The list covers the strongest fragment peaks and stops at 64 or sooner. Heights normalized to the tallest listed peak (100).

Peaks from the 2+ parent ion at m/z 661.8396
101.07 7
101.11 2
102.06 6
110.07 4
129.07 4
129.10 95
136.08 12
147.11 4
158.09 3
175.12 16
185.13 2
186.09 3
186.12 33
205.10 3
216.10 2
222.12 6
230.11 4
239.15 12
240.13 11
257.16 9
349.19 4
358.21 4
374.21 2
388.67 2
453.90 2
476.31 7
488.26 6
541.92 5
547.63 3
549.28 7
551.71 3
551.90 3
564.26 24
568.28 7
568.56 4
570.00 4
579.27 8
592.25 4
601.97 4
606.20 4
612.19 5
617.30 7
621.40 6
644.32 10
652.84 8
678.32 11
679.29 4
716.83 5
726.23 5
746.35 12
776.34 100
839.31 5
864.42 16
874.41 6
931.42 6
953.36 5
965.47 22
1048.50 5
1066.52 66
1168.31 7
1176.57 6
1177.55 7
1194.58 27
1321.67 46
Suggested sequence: KQTTSVETLC(+57.02)R (0.99)
PTMs: carbamidomethylation on C10; Elemental formula: C53H95N17O20S; Calculated monoisotopic mass: 1321.6660 Da; Precursor error: -1.0 ppm; Share of listed intensity explained: 32%; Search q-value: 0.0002; Residues whose order the peaks leave open: S5-V6, T8-C10
Explained peaks: Q immonium = 101.07, a1 = 101.11, E immonium = 102.06, y1-NH3 = 158.09, y1 = 175.12, b2-H2O = 239.15, b2-NH3 = 240.13, b2 = 257.16, b3 = 358.21, y4 = 549.28, parent-H2O^2 = 652.84, y5 = 678.32, y7 = 864.42, y8 = 965.47, y9 = 1066.52, y10-H2O = 1176.57, y10-NH3 = 1177.55, y10 = 1194.58

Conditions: Sample: Trypanosoma brucei. The sample: material: cells; time: bloodstream form. The protease here was trypsin. Run on Q Exactive. Multiply charged fragments may be listed at their singly charged m/z, since the data were charge-deconvoluted.